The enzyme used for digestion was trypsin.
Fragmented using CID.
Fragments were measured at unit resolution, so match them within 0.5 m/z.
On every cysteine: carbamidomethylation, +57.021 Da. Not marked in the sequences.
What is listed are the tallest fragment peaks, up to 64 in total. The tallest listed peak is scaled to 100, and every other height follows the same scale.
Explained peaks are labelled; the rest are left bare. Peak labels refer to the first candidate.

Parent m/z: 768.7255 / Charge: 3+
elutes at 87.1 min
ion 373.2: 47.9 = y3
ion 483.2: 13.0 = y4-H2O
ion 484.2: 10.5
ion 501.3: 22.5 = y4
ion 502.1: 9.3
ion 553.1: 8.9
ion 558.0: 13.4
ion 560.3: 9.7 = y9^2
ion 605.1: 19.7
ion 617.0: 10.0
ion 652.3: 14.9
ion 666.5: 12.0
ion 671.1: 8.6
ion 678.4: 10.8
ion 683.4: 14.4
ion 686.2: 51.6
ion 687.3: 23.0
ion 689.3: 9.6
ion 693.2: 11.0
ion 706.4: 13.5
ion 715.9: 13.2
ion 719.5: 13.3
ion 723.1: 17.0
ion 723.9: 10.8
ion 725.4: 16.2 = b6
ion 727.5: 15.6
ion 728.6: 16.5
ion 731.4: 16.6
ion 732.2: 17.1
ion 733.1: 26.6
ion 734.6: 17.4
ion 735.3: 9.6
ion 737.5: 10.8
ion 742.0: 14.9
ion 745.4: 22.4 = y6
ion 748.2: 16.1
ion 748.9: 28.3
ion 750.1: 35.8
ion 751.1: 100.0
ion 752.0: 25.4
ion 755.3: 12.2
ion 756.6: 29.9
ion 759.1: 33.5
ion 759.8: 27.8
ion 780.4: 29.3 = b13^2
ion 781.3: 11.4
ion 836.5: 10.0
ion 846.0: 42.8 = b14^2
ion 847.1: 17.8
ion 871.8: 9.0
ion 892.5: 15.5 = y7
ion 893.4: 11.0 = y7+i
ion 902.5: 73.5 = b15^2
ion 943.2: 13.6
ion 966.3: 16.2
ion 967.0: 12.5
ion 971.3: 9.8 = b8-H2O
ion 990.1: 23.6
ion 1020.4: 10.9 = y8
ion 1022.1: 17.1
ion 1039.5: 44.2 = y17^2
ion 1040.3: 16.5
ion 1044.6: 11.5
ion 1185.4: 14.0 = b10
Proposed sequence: IIYGDYYTPVVQFMLQPEK
ID confidence: 0.99
PTMs: none; Elemental formula: C110H162N22O30S; Calculated mass: 2303.1548 Da; Share of listed intensity explained: 30%; Bond coverage: 9 of 18; Neutral mass: 2303.155 Da